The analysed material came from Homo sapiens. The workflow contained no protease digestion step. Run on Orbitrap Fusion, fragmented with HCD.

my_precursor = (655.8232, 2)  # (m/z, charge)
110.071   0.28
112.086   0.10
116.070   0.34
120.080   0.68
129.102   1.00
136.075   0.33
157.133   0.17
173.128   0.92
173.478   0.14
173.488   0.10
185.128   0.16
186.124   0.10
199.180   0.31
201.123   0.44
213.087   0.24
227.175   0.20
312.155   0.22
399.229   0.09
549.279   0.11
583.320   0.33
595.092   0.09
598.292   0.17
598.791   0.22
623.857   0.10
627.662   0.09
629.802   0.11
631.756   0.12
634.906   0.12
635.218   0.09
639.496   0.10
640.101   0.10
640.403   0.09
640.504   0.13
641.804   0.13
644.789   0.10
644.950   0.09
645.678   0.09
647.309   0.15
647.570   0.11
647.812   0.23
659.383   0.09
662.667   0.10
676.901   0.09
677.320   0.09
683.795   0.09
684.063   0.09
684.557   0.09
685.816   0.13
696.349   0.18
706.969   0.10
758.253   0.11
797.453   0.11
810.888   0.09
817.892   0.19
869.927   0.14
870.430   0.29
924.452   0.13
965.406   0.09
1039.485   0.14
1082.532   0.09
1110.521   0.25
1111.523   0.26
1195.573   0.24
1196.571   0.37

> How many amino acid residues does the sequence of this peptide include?
Residue count: 11.

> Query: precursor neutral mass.
Neutral mass = 2 × (m/z − 1.00728) = 1309.632 Da.

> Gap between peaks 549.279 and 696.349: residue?
They sit 147.070 apart, and that matches phenylalanine (F) (residue mass 147.068).

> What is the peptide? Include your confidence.
SLADDLFRYNP
Certainty: 0.99

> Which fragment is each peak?
ion	m/z
a2	173.128
Imm-F	120.080
b2	201.123
y1	116.070
Imm-Y	136.075
y9+i	1111.523
y9	1110.521
y2-NH3	213.087
b10	1195.573
parent-NH3^2+i	647.812
b10^2+i	598.791
y5	696.349
b10^2	598.292
parent-NH3^2	647.309
y8	1039.485
y7	924.452
y4	549.279
Imm-R-NH3	112.086

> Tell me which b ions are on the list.
b2 and b10.